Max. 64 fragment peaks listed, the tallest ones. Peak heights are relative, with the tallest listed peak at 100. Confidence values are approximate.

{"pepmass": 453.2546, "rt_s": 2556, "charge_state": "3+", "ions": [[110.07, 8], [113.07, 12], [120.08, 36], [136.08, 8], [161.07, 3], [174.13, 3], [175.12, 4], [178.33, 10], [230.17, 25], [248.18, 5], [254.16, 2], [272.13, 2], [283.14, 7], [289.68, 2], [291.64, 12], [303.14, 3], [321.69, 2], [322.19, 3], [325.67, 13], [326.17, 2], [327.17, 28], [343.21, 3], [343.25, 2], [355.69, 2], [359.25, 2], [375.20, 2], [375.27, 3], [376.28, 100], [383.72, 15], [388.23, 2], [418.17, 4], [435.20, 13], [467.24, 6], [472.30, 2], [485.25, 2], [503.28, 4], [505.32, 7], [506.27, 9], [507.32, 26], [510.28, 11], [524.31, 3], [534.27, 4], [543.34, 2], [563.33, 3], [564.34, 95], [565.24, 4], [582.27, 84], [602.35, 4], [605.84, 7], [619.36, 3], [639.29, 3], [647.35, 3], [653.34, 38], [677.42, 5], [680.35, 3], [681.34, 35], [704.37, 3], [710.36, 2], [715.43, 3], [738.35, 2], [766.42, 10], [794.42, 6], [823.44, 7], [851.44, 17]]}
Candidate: FYRDVLGMK[TMT6plex]
Chance of being right: 0.99
Mods: a TMT 6/10/11-plex tag on K9 | Formula: C60[13C]4H101N14[15N]O15S | Calculated monoisotopic mass: 1356.7427 Da | Error: -0.5 ppm | Bond coverage: 8 of 8 | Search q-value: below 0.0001 | Species: Homo sapiens | Precursor neutral mass: 1356.742 Da | Residues the ladder does not order: none
Fragment annotation:
mz,ion
376.28,y1
564.34,y3
582.27,b4
653.34,a5
120.08,F immonium
681.34,b5
507.32,y2
230.17,whole tag
851.44,b7
435.20,int. YRD
291.64,b4²⁺
766.42,a6
136.08,Y immonium
823.44,a7
605.84,y8²⁺
283.14,a2
794.42,b6
467.24,b3
677.42,y4
565.24,b4-NH3
534.27,int. YRDV
524.31,y7²⁺
272.13,int. RD
359.25,y1-NH3
254.16,y2²⁺

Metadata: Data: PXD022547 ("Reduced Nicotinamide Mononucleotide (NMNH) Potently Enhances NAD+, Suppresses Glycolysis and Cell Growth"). Taxonomy: Homo sapiens. Conditions of this sample: material: cultured cells. Enzyme: trypsin. Mass spectrometer: Orbitrap Fusion Lumos. Fragmentation method: HCD.